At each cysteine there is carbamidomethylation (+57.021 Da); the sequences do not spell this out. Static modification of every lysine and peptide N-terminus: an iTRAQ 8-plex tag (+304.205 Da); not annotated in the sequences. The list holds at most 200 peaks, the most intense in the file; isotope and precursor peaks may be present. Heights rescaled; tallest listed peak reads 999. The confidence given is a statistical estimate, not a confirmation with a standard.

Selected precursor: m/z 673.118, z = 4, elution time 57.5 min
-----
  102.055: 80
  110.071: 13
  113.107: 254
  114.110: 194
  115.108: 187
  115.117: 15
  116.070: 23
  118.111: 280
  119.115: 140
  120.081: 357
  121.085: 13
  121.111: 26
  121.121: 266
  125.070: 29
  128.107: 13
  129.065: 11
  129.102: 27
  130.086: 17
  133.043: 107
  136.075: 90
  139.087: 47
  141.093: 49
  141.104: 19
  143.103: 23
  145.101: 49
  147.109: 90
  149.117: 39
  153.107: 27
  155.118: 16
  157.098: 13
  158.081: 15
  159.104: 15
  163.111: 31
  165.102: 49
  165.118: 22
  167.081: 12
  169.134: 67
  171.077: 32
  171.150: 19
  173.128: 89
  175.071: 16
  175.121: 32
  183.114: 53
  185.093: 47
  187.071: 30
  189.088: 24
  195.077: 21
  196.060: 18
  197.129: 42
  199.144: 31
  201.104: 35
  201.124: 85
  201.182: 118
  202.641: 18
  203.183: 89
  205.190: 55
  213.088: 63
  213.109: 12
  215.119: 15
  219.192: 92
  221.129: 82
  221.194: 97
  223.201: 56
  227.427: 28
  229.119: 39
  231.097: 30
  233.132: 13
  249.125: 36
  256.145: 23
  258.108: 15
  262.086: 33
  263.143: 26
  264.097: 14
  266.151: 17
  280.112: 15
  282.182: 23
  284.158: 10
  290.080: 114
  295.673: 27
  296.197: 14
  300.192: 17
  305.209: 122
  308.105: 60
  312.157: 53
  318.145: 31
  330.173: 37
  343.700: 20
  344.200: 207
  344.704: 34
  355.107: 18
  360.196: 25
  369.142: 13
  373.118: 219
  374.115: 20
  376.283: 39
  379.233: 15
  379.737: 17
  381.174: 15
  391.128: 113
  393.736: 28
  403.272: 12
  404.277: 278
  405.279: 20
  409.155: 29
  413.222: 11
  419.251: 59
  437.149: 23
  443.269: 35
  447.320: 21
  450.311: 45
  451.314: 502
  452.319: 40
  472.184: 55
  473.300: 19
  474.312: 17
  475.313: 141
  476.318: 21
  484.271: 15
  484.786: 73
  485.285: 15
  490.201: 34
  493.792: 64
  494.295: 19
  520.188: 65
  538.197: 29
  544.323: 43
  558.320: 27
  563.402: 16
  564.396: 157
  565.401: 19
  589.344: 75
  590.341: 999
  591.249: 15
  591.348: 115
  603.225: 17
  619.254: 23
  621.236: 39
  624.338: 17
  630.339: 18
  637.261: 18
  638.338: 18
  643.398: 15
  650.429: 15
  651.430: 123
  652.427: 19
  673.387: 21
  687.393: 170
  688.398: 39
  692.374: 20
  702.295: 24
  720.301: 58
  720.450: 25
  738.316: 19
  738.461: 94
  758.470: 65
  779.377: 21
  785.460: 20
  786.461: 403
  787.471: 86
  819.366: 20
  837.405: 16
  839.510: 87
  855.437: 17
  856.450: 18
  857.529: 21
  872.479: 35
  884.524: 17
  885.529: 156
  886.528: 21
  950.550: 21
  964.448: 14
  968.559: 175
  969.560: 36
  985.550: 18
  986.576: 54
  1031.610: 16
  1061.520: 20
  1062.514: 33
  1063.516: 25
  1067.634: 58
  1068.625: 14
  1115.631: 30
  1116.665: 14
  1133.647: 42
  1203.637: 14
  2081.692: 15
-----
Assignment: VADPVVTFCETVVETSSLK
Conf.: 99%
Other contenders: -
Modified residues: only the fixed ones
Chemical formula: C105[13C]14H197N27[15N]2O38S
Calculated mass: 2688.4505 Da
Bond coverage: 14 of 18
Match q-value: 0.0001
Residues the ladder does not order: C9-V13
Labelled peaks:
102.055 → immonium E
113.107 → tag reporter
114.110 → tag reporter
115.108 → tag reporter
115.117 → tag reporter
118.111 → tag reporter
119.115 → tag reporter
121.111 → tag reporter
121.121 → tag reporter
133.043 → immonium C(cam)
169.134 → internal PV-CO
171.150 → internal VV-CO
173.128 → internal VT-CO
175.071 → internal SS
187.071 → internal AD
189.088 → internal TS
197.129 → internal PV
199.144 → internal VV
201.124 → internal VT
231.097 → internal ET
262.086 → internal CE-CO
280.112 → internal FC-CO
282.182 → internal VVT-H2O
290.080 → internal CE
296.197 → internal PVV
300.192 → internal VVT
305.209 → cleaved tag
308.105 → internal FC
373.118 → internal CET-H2O
376.283 → a1
391.128 → internal CET
404.277 → b1
405.279 → b1 13C
437.149 → internal FCE
447.320 → a2
451.314 → y1
452.319 → y1 13C
475.313 → b2
476.318 → b2 13C
538.197 → internal TFCE
564.396 → y2
565.401 → y2 13C
590.341 → b3
591.348 → b3 13C
651.430 → y3
652.427 → y3 13C
687.393 → b4
688.398 → b4 13C
720.450 → y4-H2O
738.461 → y4
758.470 → a5
786.461 → b5
787.471 → b5 13C
839.510 → y5
857.529 → a6
885.529 → b6
886.528 → b6 13C
950.550 → y6-H2O
968.559 → y6
969.560 → y6 13C
986.576 → b7
1115.631 → b8-H2O
1133.647 → b8

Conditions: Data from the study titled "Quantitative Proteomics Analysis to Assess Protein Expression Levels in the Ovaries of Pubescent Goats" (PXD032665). organism=Capra hircus. The sample: strain: Anhui white goat; material: ovary; itraq mix: prepubertal and pubertal ovaries. The protein sample was treated with trypsin for digestion. Source instrument: Q Exactive HF.